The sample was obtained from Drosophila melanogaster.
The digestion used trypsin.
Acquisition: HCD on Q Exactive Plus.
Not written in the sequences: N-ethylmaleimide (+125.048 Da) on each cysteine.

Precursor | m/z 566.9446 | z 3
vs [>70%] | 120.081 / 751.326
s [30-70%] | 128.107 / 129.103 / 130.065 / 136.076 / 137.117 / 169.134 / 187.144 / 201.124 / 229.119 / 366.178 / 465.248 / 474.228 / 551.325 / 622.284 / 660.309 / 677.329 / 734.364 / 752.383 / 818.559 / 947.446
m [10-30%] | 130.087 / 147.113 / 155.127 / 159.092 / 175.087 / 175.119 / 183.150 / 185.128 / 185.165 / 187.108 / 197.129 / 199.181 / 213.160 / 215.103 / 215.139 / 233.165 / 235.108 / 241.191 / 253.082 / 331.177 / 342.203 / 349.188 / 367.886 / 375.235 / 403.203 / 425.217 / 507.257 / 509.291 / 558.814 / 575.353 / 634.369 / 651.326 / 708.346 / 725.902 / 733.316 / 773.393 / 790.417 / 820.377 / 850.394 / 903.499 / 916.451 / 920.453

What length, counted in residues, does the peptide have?
14 amino acid residues.

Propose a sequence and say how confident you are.
DIHVWTPVEDGTW[Oxidation]K
P(correct): 90%
Competing matches: n/a

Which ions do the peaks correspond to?
129.103	y1-H2O
130.087	y1-NH3
147.113	y1
159.092	immonium W
201.124	a2
229.119	b2
331.177	y2-H2O
349.188	y2
366.178	b3
425.217	b7 2+
465.248	b4
474.228	y8 2+
507.257	y4
622.284	y5
651.326	b5
733.316	y6-H2O
734.364	b6-H2O
751.326	y6
850.394	y7
947.446	y8

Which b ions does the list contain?
b2, b3, b4, b5 and b7.

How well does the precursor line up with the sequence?
Calculated m/z: 566.9423; error: +4.1 ppm.